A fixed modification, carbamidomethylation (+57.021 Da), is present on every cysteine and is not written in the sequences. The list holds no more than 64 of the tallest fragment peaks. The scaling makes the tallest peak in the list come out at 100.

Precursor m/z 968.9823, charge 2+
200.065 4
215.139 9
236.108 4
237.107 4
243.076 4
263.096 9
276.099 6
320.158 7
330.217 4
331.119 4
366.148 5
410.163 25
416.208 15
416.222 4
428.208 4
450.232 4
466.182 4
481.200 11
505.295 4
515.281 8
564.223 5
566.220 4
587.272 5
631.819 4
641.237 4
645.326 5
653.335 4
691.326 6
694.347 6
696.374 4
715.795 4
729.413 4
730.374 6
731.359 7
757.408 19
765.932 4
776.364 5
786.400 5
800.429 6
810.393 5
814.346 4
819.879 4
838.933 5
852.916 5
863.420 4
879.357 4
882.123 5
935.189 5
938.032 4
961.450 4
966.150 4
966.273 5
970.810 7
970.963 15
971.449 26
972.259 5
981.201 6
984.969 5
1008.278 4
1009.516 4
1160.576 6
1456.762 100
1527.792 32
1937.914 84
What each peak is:
y4+	416.208
y5+ +V	515.281
y7+ +LE	757.408
y14+	1456.762
y15+ +A	1527.792
b2+ +DF	263.096
b3+ +F	410.163
b4+ +A	481.200
Interpretation: DFFAPGFGDIILEVPDGK
Confidence: highly likely, 90%
Chemical formula: C92H133N19O27 | Monoisotopic mass: 1935.9618 Da | Share of listed intensity explained: 37% | Cleavages seen: 6 of 17 | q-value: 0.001

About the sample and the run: Protease: trypsin.